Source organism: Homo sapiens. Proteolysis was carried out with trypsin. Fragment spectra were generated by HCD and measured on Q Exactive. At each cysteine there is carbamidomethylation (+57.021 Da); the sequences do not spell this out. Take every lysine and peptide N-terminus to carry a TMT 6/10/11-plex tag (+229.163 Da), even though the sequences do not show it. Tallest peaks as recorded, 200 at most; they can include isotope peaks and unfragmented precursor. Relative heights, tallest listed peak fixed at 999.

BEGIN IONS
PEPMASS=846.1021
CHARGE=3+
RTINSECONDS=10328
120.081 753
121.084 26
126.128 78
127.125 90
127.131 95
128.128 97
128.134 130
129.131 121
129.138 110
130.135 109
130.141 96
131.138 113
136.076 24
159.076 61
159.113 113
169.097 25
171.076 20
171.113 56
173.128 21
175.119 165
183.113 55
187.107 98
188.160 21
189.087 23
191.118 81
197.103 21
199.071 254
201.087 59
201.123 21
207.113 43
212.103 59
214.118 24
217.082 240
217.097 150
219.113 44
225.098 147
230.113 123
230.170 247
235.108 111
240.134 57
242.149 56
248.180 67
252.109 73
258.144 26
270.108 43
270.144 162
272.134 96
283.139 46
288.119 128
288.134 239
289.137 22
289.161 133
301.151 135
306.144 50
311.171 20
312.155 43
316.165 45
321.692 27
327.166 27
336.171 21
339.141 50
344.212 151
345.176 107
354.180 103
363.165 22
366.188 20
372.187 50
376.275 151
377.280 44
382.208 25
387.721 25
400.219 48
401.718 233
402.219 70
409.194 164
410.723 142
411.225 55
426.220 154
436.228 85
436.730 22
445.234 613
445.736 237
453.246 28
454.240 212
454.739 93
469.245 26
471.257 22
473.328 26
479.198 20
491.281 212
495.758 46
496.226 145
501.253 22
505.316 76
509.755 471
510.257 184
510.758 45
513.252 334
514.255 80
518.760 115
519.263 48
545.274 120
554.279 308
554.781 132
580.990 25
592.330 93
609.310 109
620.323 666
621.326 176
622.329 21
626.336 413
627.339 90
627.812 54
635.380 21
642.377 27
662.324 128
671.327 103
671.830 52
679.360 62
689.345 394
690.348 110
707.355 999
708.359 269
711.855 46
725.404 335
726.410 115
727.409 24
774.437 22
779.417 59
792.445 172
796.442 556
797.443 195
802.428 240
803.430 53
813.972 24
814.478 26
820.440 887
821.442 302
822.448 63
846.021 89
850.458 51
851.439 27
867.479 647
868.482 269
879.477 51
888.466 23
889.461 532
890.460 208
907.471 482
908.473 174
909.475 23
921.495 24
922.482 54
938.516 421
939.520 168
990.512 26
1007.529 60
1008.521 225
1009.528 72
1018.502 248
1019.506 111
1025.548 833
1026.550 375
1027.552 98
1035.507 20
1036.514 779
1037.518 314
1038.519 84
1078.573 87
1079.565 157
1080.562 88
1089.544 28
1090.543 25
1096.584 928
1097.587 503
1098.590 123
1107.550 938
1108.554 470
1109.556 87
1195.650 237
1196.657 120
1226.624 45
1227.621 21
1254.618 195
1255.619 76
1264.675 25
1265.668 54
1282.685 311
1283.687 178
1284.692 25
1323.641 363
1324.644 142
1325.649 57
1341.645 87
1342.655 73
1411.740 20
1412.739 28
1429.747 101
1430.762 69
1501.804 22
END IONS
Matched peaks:
120.081 → imm F
121.084 → imm F iso1
126.128 → reporter ion
127.125 → reporter ion
127.131 → reporter ion
128.128 → reporter ion
128.134 → reporter ion
129.131 → reporter ion
129.138 → reporter ion
130.135 → reporter ion
130.141 → reporter ion
131.138 → reporter ion
159.076 → internal-AS
159.113 → internal-SV-CO
169.097 → internal-SV-H2O
171.113 → internal-VA
173.128 → internal-SL-CO
175.119 → y1
183.113 → internal-SL-H2O
187.107 → internal-SV
189.087 → internal-ES-CO
191.118 → internal-AF-CO
197.103 → internal-SH-CO
199.071 → internal-ES-H2O
201.087 → internal-EA
201.123 → internal-SL
207.113 → internal-FS-CO
212.103 → internal-ASA-H2O
214.118 → internal-AAA
217.082 → internal-ES
217.097 → internal-FS-H2O
219.113 → internal-AF
225.098 → internal-SH
230.113 → internal-ASA
230.170 → cleaved tag
235.108 → internal-FS
240.134 → internal-SVA-H2O
242.149 → internal-AAV
252.109 → internal-HN
258.144 → internal-SVA
270.108 → internal-SEA-H2O
272.134 → y2-NH3
288.119 → internal-SEA
288.134 → internal-AFS-H2O
289.137 → internal-AFS-H2O iso1
289.161 → y2
301.151 → internal-ASAA
306.144 → internal-AFS
339.141 → internal-SHN
344.212 → b1
345.176 → internal-SVAS
409.194 → y3-NH3
426.220 → y3
491.281 → b2
496.226 → y4-NH3
513.252 → y4
514.255 → y4 iso1
592.330 → a3
609.310 → y5-NH3
620.323 → b3
621.326 → b3 iso1
622.329 → b3 iso2
626.336 → y5
627.339 → y5 iso1
679.360 → a4
689.345 → b4-H2O
690.348 → b4-H2O iso1
707.355 → b4
708.359 → b4 iso1
725.404 → y6
726.410 → y6 iso1
727.409 → y6 iso2
779.417 → y7-NH3
792.445 → a5
796.442 → y7
797.443 → y7 iso1
802.428 → b5-H2O
803.430 → b5-H2O iso1
820.440 → b5
821.442 → b5 iso1
822.448 → b5 iso2
850.458 → y8-NH3
867.479 → y8
868.482 → y8 iso1
879.477 → a6
889.461 → b6-H2O
890.460 → b6-H2O iso1
907.471 → b6
908.473 → b6 iso1
909.475 → b6 iso2
921.495 → y9-NH3
938.516 → y9
939.520 → y9 iso1
1007.529 → y10-H2O
1008.521 → y10-NH3
1009.528 → y10-NH3 iso1
1018.502 → b7-H2O
1019.506 → b7-H2O iso1
1025.548 → y10
1026.550 → y10 iso1
1027.552 → y10 iso2
1036.514 → b7
1037.518 → b7 iso1
1038.519 → b7 iso2
1078.573 → y11-H2O
1079.565 → y11-NH3
1080.562 → y11-NH3 iso1
1089.544 → b8-H2O
1090.543 → b8-H2O iso1
1096.584 → y11
1097.587 → y11 iso1
1098.590 → y11 iso2
1107.550 → b8
1108.554 → b8 iso1
1109.556 → b8 iso2
1195.650 → y12
1196.657 → y12 iso1
1226.624 → a9
1227.621 → a9 iso1
1254.618 → b9
1255.619 → b9 iso1
1264.675 → y13-H2O
1265.668 → y13-NH3
1282.685 → y13
1283.687 → y13 iso1
1284.692 → y13 iso2
1323.641 → b10-H2O
1324.644 → b10-H2O iso1
1325.649 → b10-H2O iso2
1341.645 → b10
1342.655 → b10 iso1
1411.740 → y14-H2O
1412.739 → y14-NH3
1429.747 → y14
1430.762 → y14 iso1
Peptide: NFESLSEAFSVASAAAVLSHNR
Posterior probability: 99%
PTMs: only the fixed ones
Formula: C108[13C]4H175N30[15N]O36
Precursor error: -3.0 ppm
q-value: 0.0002
Source protein: Dolichyl-diphosphooligosaccharide--protein glycosyltransferase subunit 2 (RPN2, P04844)
Organism: Homo sapiens
Neutral mass: 2535.284 Da